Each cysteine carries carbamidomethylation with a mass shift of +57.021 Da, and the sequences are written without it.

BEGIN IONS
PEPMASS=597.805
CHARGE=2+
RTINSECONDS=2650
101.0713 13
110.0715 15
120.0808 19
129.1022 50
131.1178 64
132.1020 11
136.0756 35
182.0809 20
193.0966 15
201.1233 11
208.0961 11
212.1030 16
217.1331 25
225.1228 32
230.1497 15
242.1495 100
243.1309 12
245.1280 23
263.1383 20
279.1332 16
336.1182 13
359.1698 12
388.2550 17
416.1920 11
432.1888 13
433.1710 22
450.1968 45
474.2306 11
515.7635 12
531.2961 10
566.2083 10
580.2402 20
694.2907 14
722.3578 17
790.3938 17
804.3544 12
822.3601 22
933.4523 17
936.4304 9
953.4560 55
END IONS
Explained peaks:
y1 +L	132.1020
y3 +KQ	388.2550
y7	790.3938
y8 +Y	953.4560
b2 +LQ	242.1495
y2-NH3	243.1309
y8-NH3	936.4304
b2-NH3	225.1228
int YGD	336.1182
Q immonium	101.0713
Y immonium	136.0756
Top candidate: LQYGDETKQL
How sure: high
Next best: none
PTMs: none; Elemental formula: C52H83N13O19; Explained intensity: 35%; Backbone bonds with an ion: 4 of 9; Protein: Sickle tail protein homolog (KIAA1217, Q5T5P2); Protein positions: 189-198; Taxon: Homo sapiens

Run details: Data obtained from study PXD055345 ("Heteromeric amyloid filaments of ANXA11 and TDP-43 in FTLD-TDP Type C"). Origin (species): Homo sapiens. Recorded for this sample: material: prefrontal cortex, sarkosyl-insoluble filament extract; clinical group: FTLD-TDP type C; extract: sarkosyl-insoluble, chymotrypsin digest; fraction: 1. Proteins were digested with chymotrypsin. The fragmentation method was HCD, and the measurements were made on Q Exactive Plus.